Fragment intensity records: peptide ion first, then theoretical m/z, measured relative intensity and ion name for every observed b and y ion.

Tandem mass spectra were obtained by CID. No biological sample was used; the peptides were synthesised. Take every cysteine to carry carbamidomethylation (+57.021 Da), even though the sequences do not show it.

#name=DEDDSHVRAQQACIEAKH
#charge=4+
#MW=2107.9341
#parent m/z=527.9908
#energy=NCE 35
# Peak m/z  RA  label
156.077  28  y1
162.089  1  y4³⁺
178.108  2  y3²⁺
242.629  3  y4²⁺
245.077  54  b2
253.127  1  y6³⁺
284.172  4  y2
299.171  8  y5²⁺
319.492  1  y8³⁺
342.481  6  b9³⁺
355.209  18  y3
360.104  10  b3
362.178  1  y9³⁺
379.187  6  y6²⁺
385.167  1  b10³⁺
414.705  7  y7²⁺
427.853  21  b11³⁺
437.891  35  y11³⁺
451.532  20  b12³⁺
470.914  12  y12³⁺
475.131  28  b4
477.699  8  b8²⁺
478.735  9  y8²⁺
484.251  51  y4
504.876  14  b13³⁺
513.218  24  b9²⁺
516.600  45  y13³⁺
542.571  3  b14³⁺
545.611  68  y14³⁺
562.163  5  b5
577.247  19  b10²⁺
578.282  18  y10²⁺
597.336  37  y5
609.264  2  b16³⁺
641.276  29  b11²⁺
651.962  4  b17³⁺
656.333  12  y11²⁺
665.310  13  y17³⁺
676.795  46  b12²⁺
699.222  11  b6
705.867  16  y12²⁺
756.810  100  b13²⁺
757.366  100  y6
774.397  3  y13²⁺
798.290  14  b7
813.352  15  b14²⁺
817.913  3  y14²⁺
828.403  6  y7
875.426  1  y15²⁺
877.874  16  b15²⁺
913.392  21  b16²⁺
954.391  1  b8
956.462  2  y8
1025.428  1  b9
1084.520  1  y9
1153.487  2  b10
1155.557  1  y10
1281.545  1  b11
1352.583  1  b12
1512.613  1  b13
END

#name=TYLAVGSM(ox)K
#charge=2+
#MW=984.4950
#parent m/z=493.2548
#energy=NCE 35
# Peak m/z  RA  label
147.113  1  y1
265.118  47  b2
269.139  1  y5²⁺
294.148  1  y2
304.657  1  y6²⁺
361.199  5  y7²⁺
378.202  22  b3
381.180  6  y3
438.202  40  y4
442.731  3  y8²⁺
449.239  19  b4
537.270  32  y5
548.308  16  b5
605.329  4  b6
608.307  50  y6
692.361  1  b7
721.391  100  y7
839.397  2  b8
884.455  1  y8
END

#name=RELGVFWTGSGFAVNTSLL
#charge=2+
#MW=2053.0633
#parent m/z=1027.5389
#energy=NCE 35
# Peak m/z  RA  label
399.235  20  b3
433.266  8  y4
456.257  14  b4
547.309  21  y5
555.325  58  b5
567.291  9  b10²⁺
595.801  6  b11²⁺
646.377  12  y6
669.336  7  b12²⁺
702.393  42  b6
717.414  11  y7
754.388  6  b14²⁺
811.410  22  b15²⁺
861.934  64  b16²⁺
864.483  20  y8
888.473  98  b7
905.450  68  b17²⁺
921.504  12  y9
961.992  91  b18²⁺
989.520  91  b8
1008.536  66  y10
1046.542  18  b9
1065.557  33  y11
1133.574  45  b10
1166.605  40  y12
1190.595  17  b11
1337.664  65  b12
1352.684  30  y13
1408.701  64  b13
1499.753  57  y14
1507.769  100  b14
1598.821  4  y15
1621.812  30  b15
1655.843  10  y16
1722.860  6  b16
1768.927  5  y17
1809.892  3  b17
END

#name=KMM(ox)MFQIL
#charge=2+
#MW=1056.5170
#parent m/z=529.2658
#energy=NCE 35
# Peak m/z  RA  label
245.186  10  y2
260.143  1  b2
343.147  1  b5²⁺
373.245  3  y3
407.176  13  b6²⁺
407.178  13  b3
463.718  100  b7²⁺
520.313  18  y4
538.219  4  b4
651.353  1  y5
685.287  6  b5
798.389  4  y6
813.346  34  b6
926.430  13  b7
929.429  1  y7
END

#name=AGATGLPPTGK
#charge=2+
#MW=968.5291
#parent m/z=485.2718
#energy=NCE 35
# Peak m/z  RA  label
147.113  1  y1
200.103  3  b3
204.134  2  y2
250.147  1  y5²⁺
301.151  13  b4
305.182  1  y3
335.200  1  y7²⁺
358.172  5  b5
385.724  8  y8²⁺
402.235  4  y4
421.243  10  y9²⁺
449.753  18  y10²⁺
471.256  56  b6
499.287  100  y5
568.309  2  b7
612.372  13  y6
665.362  2  b8
669.393  37  y7
766.409  3  b9
770.441  13  y8
823.431  1  b10
841.478  1  y9
898.499  1  y10
END

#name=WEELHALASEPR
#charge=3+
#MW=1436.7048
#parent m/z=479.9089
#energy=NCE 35
# Peak m/z  RA  label
136.589  1  y2²⁺
175.119  3  y1
244.627  3  y4²⁺
272.172  100  y2
280.145  4  y5²⁺
316.129  15  b2
336.687  2  y6²⁺
348.161  7  b5²⁺
372.206  5  y7²⁺
383.680  11  b6²⁺
401.214  8  y3
440.222  8  b7²⁺
440.735  15  y8²⁺
445.172  5  b3
475.740  1  b8²⁺
488.246  38  y4
497.277  30  y9²⁺
519.256  4  b9²⁺
558.256  2  b4
559.283  64  y5
561.799  55  y10²⁺
583.777  24  b10²⁺
626.320  81  y11²⁺
632.304  1  b11²⁺
672.367  20  y6
695.315  4  b5
743.405  11  y7
766.352  4  b6
879.436  2  b7
880.464  2  y8
950.473  2  b8
993.548  1  y9
1037.505  1  b9
END

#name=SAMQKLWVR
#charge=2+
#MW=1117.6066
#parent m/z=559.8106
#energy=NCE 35
# Peak m/z  RA  label
159.076  1  b2
175.119  10  y1
274.187  13  y2
287.179  1  y4²⁺
290.117  8  b3
330.181  2  b6²⁺
351.227  2  y5²⁺
415.256  4  y6²⁺
418.175  11  b4
460.267  73  y3
472.755  6  b8²⁺
480.776  100  y7²⁺
516.295  16  y8²⁺
546.270  8  b5
573.351  92  y4
659.354  27  b6
701.446  82  y5
829.504  42  y6
845.434  11  b7
944.502  18  b8
960.545  14  y7
1031.582  1  y8
END

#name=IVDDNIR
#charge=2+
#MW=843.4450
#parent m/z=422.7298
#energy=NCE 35
# Peak m/z  RA  label
175.119  1  y1
213.160  23  b2
259.140  1  y4²⁺
288.203  1  y2
316.654  1  y5²⁺
328.187  2  b3
366.188  1  y6²⁺
402.246  1  y3
443.214  1  b4
517.273  3  y4
557.257  1  b5
632.300  100  y5
670.341  1  b6
731.368  7  y6
END

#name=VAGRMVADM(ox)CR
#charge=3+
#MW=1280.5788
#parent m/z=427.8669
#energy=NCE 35
# Peak m/z  RA  label
168.078  1  y2²⁺
171.113  7  b2
175.119  3  y1
228.134  1  b3
241.596  1  y3²⁺
258.142  1  b5²⁺
299.110  2  y4²⁺
307.676  4  b6²⁺
334.628  6  y5²⁺
335.150  6  y2
343.194  2  b7²⁺
384.162  2  y6²⁺
384.235  2  b4
400.708  4  b8²⁺
449.683  1  y7²⁺
474.225  1  b9²⁺
482.185  3  y3
515.276  2  b5
554.241  1  b10²⁺
556.244  100  y9²⁺
591.762  75  y10²⁺
597.212  6  y4
614.344  3  b6
668.249  6  y5
685.381  2  b7
767.317  1  y6
800.408  1  b8
898.358  1  y7
END

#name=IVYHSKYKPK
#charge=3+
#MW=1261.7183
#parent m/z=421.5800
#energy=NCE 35
# Peak m/z  RA  label
147.113  1  y1
213.160  29  b2
244.166  1  y2
257.145  1  b4²⁺
268.166  1  y4²⁺
332.213  1  y5²⁺
364.708  3  b6²⁺
372.261  1  y3
375.729  4  y6²⁺
376.223  4  b3
444.259  3  y7²⁺
446.240  1  b7²⁺
510.287  6  b8²⁺
513.282  3  b4
525.790  100  y8²⁺
535.324  3  y4
558.814  1  b9²⁺
575.324  30  y9²⁺
600.314  1  b5
663.419  1  y5
728.409  1  b6
750.451  2  y6
887.510  1  y7
891.472  1  b7
1019.567  1  b8
END

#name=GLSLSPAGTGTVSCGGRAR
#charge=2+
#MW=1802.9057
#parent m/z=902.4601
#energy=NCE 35
# Peak m/z  RA  label
258.145  4  b3
371.229  5  b4
402.257  6  y3
458.261  13  b5
459.279  8  y4
482.243  1  y9²⁺
510.754  10  y10²⁺
516.300  14  y5
555.314  4  b6
561.278  6  y11²⁺
589.788  27  y12²⁺
625.307  7  y13²⁺
626.351  7  b7
673.833  100  y14²⁺
676.331  11  y6
683.372  8  b8
717.349  57  y15²⁺
763.363  18  y7
773.891  16  y16²⁺
815.404  11  b18²⁺
817.407  55  y17²⁺
841.441  6  b10
862.431  18  y8
942.489  2  b11
963.479  6  y9
1020.500  21  y10
1041.557  4  b12
1121.548  5  y11
1128.589  3  b13
1178.569  7  y12
1249.607  12  y13
1288.620  4  b14
1345.642  1  b15
1346.659  33  y14
1402.663  3  b16
1433.691  9  y15
1546.775  2  y16
1558.764  14  b17
1629.801  28  b18
1633.807  1  y17
END